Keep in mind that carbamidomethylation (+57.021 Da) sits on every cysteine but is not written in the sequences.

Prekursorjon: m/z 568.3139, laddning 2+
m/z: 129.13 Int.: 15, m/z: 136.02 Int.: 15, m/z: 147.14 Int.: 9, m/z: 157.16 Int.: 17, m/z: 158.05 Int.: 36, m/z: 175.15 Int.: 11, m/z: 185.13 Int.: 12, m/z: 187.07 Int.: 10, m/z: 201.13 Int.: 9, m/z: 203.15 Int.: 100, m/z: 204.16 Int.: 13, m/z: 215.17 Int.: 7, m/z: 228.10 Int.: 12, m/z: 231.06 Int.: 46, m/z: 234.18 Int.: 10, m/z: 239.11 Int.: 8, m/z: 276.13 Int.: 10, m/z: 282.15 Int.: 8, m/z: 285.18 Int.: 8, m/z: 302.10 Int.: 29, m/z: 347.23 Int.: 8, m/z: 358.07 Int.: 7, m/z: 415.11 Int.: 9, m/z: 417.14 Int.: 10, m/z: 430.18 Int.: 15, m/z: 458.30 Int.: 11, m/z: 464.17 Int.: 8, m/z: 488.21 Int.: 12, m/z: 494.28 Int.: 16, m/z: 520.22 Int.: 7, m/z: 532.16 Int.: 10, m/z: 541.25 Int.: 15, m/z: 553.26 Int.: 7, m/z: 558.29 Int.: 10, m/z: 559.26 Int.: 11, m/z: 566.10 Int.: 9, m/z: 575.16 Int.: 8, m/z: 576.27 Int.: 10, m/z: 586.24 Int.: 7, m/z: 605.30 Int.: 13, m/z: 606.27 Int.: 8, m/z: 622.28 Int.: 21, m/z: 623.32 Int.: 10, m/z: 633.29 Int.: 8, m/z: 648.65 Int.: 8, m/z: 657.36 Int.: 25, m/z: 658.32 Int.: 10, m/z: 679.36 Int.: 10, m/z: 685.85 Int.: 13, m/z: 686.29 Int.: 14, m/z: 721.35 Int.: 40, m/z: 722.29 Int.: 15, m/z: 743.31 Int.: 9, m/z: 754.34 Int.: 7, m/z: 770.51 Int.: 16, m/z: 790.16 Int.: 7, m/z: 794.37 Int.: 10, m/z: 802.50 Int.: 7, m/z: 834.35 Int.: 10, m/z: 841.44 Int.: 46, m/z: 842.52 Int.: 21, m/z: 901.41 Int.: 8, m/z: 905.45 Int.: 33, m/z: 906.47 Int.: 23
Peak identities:
* 147.14 = y1 +K
* 234.18 = y2 +S
* 347.23 = y3 +L
* 494.28 = y4 +M[Oxidation]
* 622.28 = y5 +Q
* 721.35 = y6 +V
* 834.35 = y7 +I
* 905.45 = y8 +A
* 231.06 = b2 +MV
* 302.10 = b3 +A
* 415.11 = b4 +I
* 129.13 = y1-H2O
* 605.30 = y5-NH3
* 203.15 = a2
* 559.26 = precursor-H2O++
* 623.32 = y5 13C
* 722.29 = y6 13C
* 906.47 = y8 13C
Possible identities:
* MVAIVQM[Oxidation]LSK (99%)
Mods: oxidation on M7
Mass error: -0.7 ppm
Share of listed intensity explained: 43%
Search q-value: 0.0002
Protein: Acetolactate synthase small subunit (Tery_1850, Q114G8)
Residues: 131-140
Order taken from the database: M1-V2

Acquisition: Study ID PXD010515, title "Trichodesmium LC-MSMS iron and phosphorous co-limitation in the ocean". The sample is from Trichodesmium erythraeum IMS101. Proteins were digested with trypsin. MS instrument: Orbitrap Fusion. Fragment m/z values are accurate only to about 0.5.